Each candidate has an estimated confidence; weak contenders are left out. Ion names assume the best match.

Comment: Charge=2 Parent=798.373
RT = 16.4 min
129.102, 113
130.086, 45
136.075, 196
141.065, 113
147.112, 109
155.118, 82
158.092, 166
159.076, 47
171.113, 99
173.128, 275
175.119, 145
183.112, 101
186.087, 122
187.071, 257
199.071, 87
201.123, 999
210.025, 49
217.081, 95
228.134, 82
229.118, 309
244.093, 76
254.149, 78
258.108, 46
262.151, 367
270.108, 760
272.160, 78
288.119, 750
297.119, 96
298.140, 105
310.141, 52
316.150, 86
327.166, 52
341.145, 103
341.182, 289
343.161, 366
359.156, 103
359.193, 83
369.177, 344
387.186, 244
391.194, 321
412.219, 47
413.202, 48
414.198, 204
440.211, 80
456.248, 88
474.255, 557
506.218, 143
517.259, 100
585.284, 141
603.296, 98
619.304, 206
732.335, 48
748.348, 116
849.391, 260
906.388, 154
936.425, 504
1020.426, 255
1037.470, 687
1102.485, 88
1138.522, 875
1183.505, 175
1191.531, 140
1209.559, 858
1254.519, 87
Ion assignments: 175.119 = y1 +R | 262.151 = y2 +S | 391.194 = y3 +E | 506.218 = y4 +D | 619.304 = y5 +L | 748.348 = y6 +E | 849.391 = y7 +T | 936.425 = y8 +S | 1037.470 = y9 +T | 1138.522 = y10 +T | 1209.559 = y11 +A | 187.071 = b2 +AD | 288.119 = b3 +T | 387.186 = b4 +V | 158.092 = y1-NH3 | 270.108 = b3-H2O | 369.177 = b4-H2O | 440.211 = b5-H2O | 159.076 = a2 | 359.193 = a4 | 171.113 = VA internal | 173.128 = TV-CO internal | 183.112 = TV-H2O internal | 199.071 = DT-H2O internal | 201.123 = TV internal | 217.081 = DT internal | 229.118 = LD internal | 254.149 = TVA-H2O internal | 272.160 = TVA internal | 298.140 = DTV-H2O internal | 316.150 = DTV internal
Candidate: ADTVATTSTELDESR
Confidence in the match: 99%
Modifications: none
Bonds covered: 13 of 14
Protein match: DmX-like protein 2 (DMXL2, Q8TDJ6)
Protein positions: 1538-1552
Observed mass: 1594.731 Da

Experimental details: Derived from Homo sapiens. Fragmentation used: HCD.